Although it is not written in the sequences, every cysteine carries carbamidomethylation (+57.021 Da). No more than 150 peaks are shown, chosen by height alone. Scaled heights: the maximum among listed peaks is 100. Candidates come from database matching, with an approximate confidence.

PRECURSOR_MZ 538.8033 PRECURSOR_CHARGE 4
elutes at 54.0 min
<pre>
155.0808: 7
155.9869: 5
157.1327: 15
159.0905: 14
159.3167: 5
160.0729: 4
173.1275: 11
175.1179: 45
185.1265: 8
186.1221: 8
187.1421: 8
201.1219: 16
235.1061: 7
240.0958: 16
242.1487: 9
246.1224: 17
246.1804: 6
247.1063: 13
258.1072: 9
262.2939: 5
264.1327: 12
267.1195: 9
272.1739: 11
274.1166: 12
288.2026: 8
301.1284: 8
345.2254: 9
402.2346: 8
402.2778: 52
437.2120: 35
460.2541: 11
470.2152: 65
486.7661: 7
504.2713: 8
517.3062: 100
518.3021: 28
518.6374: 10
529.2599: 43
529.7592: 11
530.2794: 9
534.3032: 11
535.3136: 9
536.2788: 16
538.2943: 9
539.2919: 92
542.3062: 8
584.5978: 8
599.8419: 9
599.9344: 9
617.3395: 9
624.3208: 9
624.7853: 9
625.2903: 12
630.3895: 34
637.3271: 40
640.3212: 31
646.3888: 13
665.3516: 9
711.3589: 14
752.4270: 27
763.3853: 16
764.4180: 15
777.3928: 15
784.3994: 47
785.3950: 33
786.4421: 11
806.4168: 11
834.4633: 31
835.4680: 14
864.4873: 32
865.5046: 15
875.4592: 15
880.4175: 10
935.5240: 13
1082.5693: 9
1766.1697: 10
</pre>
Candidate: EQIKTLNNKFASFIDKVR selected as M+1, probable
Mods: none
Chemical formula: C97H159N27O28
Monoisotopic mass: 2150.1848 Da
Explained intensity: 23%
Cleavages seen: 7 of 17
Neutral mass: 2151.184 Da (M+1 peak)
Order not fixed by the main ion series: E1-Q2, I3-F10, S12-F13, K16-V17
Assigned peaks: y1 at 175.1179, y3 at 402.2778, y4 at 517.3062, y5 at 630.3895, y7 at 864.4873, y8 at 935.5240, b2 at 258.1072, b15 2+ at 875.4592, b2-H2O at 240.0958

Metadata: Derived from Homo sapiens. Sample conditions: material: urine; method: MStern blot, Q Exactive, 75 min gradient, DDA. Cleavage enzyme: trypsin. The spectra were recorded with HCD fragmentation.